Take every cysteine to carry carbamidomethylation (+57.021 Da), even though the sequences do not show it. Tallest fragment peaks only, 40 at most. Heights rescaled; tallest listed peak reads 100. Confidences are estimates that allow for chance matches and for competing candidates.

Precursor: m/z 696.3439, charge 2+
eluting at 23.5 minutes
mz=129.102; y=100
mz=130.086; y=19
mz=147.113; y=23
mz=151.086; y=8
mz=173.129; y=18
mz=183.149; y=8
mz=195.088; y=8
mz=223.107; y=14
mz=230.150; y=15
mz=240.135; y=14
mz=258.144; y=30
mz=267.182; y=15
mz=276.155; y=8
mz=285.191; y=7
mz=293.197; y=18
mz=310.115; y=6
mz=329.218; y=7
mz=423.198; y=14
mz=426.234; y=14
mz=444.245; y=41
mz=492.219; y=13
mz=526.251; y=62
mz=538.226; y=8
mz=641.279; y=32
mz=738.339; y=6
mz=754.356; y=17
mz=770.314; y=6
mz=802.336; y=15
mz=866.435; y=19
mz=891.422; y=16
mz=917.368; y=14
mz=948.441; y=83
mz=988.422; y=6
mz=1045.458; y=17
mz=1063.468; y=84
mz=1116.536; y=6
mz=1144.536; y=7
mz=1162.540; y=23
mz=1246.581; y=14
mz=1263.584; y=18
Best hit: KTVN(+0.98)GHLDSYEK
Probability: 0.99
Mods: deamidation on N4; Protein: Suppressor of cytokine signaling 3 (SOCS3, O14543); Residues: 195-206; Protein's organism: Homo sapiens
Ion assignments:
ion	m/z
y_1-H2O	129.102
y_9	1063.468
y_8	948.441
y_4	526.251
b_4	444.245
y_5	641.279
y_2-H2O	258.144
y_10	1162.540
y_1	147.113
b_8	866.435
y_1-NH3	130.086
y_11	1263.584
y_9-H2O	1045.458
y_6	754.356
y_7	891.422
b_2	230.150
b_4-H2O	426.234
int. N(+0.98)GHL	423.198
y_2	276.155
int. GH	195.088
y_10-H2O	1144.536
b_3	329.218
b_10	1116.536
int. N(+0.98)GH	310.115

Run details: Taxon: Homo sapiens. The peptides result from digestion with trypsin. The fragmentation method was HCD.